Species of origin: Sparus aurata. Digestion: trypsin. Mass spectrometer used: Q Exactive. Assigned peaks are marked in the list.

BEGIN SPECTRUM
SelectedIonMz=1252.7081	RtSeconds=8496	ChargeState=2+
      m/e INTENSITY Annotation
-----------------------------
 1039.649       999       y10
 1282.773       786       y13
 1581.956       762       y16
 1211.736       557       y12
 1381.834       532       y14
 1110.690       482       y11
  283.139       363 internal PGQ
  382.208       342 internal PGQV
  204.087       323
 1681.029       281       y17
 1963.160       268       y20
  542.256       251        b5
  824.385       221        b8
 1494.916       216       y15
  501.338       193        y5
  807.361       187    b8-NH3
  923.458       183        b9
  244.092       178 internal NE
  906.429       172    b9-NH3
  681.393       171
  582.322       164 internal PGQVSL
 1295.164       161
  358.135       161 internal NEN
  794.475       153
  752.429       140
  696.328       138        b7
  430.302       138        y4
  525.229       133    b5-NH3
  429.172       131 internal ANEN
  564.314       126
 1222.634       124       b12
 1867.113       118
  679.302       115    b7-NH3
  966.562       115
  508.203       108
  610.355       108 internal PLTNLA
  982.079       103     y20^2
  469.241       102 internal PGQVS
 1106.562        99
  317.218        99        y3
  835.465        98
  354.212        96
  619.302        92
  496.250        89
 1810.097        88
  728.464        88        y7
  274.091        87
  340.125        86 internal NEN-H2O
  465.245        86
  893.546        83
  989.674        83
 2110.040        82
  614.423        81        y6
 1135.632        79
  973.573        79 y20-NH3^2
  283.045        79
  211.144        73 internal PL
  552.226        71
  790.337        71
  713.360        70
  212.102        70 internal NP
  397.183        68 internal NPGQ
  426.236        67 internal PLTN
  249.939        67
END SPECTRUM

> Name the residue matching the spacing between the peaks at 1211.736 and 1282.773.
For a gap of 71.037, the match is alanine (A), with residue mass 71.037.

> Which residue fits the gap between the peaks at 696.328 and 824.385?
The gap is 128.057, which matches glutamine (Q), residue mass 128.059.

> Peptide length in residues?
Its length is 25 residues.

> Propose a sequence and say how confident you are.
IANENPGQVSLVATAPLTNLALAVK
How sure: near certain, 99%
Other contenders: none

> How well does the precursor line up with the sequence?
Calculated m/z: 1252.7078; error: +0.3 ppm.